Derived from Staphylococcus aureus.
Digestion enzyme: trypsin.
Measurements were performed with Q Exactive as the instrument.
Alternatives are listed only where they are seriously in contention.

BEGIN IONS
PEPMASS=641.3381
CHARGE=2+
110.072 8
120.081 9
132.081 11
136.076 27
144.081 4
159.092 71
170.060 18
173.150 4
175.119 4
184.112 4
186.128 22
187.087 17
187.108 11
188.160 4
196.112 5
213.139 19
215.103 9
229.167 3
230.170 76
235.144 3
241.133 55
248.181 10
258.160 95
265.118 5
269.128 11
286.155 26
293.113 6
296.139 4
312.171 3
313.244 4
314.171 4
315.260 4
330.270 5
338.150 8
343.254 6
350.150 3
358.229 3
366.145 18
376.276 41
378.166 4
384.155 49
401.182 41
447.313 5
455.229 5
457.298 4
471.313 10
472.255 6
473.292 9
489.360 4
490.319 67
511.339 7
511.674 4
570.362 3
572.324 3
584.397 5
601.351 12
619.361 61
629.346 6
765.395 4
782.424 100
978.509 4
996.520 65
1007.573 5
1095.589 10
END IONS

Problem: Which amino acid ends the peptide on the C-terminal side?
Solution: K, lysine.

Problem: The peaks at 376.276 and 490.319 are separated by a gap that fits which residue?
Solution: The interval measures 114.043 and matches asparagine (N), residue mass 114.043.

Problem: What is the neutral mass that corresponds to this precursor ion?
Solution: The expression (m/z − 1.00728) × 2 evaluates to 1280.662 Da.

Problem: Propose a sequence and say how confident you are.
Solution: WVDVYENK(+229.16)
Conf.: confident, 99%

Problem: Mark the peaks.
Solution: 782.424 is y4 | 258.160 is a2 | 230.170 is tag ion | 159.092 is immonium W | 490.319 is y2 | 996.520 is y6 | 619.361 is y3 | 401.182 is b3 | 376.276 is y1 | 136.076 is immonium Y | 286.155 is b2 | 601.351 is y3-H2O | 187.108 is int(VD-CO) | 1095.589 is y7 | 215.103 is int(VD) | 473.292 is y2-NH3 | 293.113 is int(YE) | 265.118 is int(YE-CO) | 314.171 is int(VDV) | 765.395 is y4-NH3 | 978.509 is y6-H2O | 378.166 is int(DVY)

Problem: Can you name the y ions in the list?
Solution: y1, y2, y3, y4, y6 and y7.

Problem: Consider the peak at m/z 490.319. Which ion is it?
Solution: At m/z 490.319: y2, corresponding to the last 2 residues (NK), charge 1+.